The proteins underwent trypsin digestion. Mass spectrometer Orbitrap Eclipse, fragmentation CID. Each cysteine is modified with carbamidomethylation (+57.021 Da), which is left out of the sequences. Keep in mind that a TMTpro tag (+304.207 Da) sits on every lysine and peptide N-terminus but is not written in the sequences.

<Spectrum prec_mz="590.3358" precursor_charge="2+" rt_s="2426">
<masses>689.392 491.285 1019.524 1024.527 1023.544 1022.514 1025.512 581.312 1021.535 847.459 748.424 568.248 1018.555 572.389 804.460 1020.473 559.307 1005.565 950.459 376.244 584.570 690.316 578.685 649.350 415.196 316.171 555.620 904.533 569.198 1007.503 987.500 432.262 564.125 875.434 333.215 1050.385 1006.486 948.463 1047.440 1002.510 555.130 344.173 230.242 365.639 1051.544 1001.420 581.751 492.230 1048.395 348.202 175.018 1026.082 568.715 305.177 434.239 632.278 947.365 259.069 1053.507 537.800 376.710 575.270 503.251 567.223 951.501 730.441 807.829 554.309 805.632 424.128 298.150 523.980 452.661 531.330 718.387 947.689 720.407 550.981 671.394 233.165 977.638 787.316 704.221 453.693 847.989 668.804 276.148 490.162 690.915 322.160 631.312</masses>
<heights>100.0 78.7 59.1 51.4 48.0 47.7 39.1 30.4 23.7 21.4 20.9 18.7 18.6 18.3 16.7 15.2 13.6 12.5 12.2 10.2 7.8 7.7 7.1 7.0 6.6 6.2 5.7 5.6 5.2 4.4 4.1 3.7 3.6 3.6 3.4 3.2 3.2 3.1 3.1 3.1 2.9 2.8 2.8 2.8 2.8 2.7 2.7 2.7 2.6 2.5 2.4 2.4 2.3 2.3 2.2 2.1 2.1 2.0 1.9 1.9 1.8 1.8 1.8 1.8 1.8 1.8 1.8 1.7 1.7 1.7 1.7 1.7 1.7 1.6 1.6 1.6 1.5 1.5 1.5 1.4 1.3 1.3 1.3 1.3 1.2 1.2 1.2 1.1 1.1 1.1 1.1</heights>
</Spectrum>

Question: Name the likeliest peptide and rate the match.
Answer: ADGTVVGTR [0.99]

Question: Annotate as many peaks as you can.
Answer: 316.171 y_3-NH3 | 376.244 b_1 | 432.262 y_4 | 491.285 b_2 | 531.330 y_5 | 649.350 b_4 | 671.394 y_7-H2O | 689.392 y_7 | 748.424 b_5 | 904.533 b_7 | 1005.565 b_8

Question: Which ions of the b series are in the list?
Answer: b1, b2, b4, b5, b7 and b8.